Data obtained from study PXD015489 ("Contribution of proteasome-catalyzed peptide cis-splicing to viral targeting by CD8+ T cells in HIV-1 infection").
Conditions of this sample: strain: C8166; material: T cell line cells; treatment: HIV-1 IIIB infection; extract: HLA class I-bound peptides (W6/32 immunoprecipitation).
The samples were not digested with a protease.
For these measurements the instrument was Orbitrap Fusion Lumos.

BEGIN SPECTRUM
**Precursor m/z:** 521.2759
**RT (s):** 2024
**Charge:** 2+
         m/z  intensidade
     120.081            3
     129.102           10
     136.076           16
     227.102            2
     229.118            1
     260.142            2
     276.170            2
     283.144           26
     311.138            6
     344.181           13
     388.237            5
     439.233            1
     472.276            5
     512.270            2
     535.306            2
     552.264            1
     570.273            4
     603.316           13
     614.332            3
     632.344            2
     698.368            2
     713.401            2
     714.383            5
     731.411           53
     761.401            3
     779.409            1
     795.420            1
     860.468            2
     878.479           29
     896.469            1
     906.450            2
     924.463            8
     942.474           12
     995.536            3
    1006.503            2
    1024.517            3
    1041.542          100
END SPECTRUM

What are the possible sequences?
YFKMKPEV (prob. 99%)

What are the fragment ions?
120.081 imm F; 136.076 imm Y; 227.102 internal PE; 229.118 y2-H2O; 260.142 internal KM; 276.170 internal FK; 283.144 a2; 311.138 b2; 344.181 y3; 388.237 internal KMK; 439.233 b3; 472.276 y4; 512.270 parent-H2O++; 535.306 internal FKMK; 552.264 b4-H2O; 570.273 b4; 603.316 y5; 698.368 b5; 713.401 y6-H2O; 714.383 y6-NH3; 731.411 y6; 795.420 b6; 860.468 y7-H2O; 878.479 y7; 896.469 a7; 906.450 b7-H2O; 924.463 b7; 1041.542 parent

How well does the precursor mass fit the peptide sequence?
The theoretical m/z is 521.2755, which gives an error of +0.7 ppm.

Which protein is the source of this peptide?
Ethanolamine kinase 1 (ETNK1, Q9HBU6), residues 438 to 445.